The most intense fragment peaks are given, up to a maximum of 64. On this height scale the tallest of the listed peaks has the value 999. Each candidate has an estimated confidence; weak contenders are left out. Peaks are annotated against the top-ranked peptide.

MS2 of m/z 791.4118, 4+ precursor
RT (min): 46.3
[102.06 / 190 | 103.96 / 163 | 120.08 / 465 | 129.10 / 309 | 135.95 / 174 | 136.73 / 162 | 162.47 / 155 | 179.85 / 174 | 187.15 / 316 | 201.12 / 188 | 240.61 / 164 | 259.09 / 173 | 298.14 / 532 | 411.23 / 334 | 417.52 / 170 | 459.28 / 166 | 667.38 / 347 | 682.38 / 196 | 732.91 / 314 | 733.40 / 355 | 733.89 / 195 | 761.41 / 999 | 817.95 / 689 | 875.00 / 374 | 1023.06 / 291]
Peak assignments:
ion	m/z
y4	459.28
y12^2	667.38
y13^2	732.91
y14^2	761.41
y15^2	817.95
y19^2	1023.06
y19^3	682.38
b2	201.12
y1-18	129.10
internal EE	259.09
internal EAP	298.14
internal PAEI	411.23
immonium E	102.06
y13^2 M+1	733.40
Putative peptide: VTMDGATIEEAPAEIIGMGNYEAIKVLQAK, tentative, 60%
Observed mass: 3161.618 Da

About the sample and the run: The sample was digested using trypsin. The fragmentation method was HCD, and the measurements were made on Orbitrap Exploris 480.